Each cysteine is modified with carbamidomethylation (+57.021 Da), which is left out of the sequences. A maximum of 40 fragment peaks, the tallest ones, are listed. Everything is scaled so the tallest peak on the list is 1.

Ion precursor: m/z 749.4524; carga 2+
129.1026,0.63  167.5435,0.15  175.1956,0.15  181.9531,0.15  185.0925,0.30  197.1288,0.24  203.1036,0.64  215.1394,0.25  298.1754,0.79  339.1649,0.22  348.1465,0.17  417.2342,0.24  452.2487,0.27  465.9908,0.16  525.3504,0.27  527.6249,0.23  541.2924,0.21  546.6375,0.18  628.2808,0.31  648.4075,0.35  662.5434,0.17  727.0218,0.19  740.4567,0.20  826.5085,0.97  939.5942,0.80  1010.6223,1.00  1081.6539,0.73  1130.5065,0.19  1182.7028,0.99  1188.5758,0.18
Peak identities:
mz,ion
129.10,y1-H2O
185.09,b2-H2O
197.13,internal TL-H2O
203.10,b2
215.14,internal TL
298.18,b3-H2O
417.23,b4
525.35,y4
541.29,b6-H2O
648.41,y12^2
740.46,precursor-H2O^2
826.51,y7
939.59,y8
1010.62,y9
1081.65,y10
1182.70,y11
Top candidate: TTLTAAITTVLHKK (0.99)
Modified residues: none | Formula: C67H120N18O20 | Calculated mass: 1496.8926 Da | Error: -1.6 ppm | Intensity explained: 76% | Bonds covered: 7 of 13 | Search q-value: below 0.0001 | Source protein: Elongation factor Tu (tuf, P33166) | Organism: Bacillus subtilis | Stretches of unproven order: T8-V10, L11-K14

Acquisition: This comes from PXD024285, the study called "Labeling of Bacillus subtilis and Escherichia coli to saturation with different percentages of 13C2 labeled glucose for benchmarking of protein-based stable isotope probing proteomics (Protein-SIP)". The study's record names Escherichia coli and Bacillus subtilis subsp. subtilis 6051-HGW. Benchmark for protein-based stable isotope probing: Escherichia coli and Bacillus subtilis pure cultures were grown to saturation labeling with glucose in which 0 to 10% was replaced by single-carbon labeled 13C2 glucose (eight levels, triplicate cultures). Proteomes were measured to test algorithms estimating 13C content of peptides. Sample details: strain: ATCC 6051; material: cells; medium: Bacillus minimal medium with glucose; treatment: glucose-2-13C labeling; dose: 0% 13C2 glucose (natural abundance). enzyme=trypsin. The instrument in this experiment was Q Exactive Plus; ions were fragmented by HCD.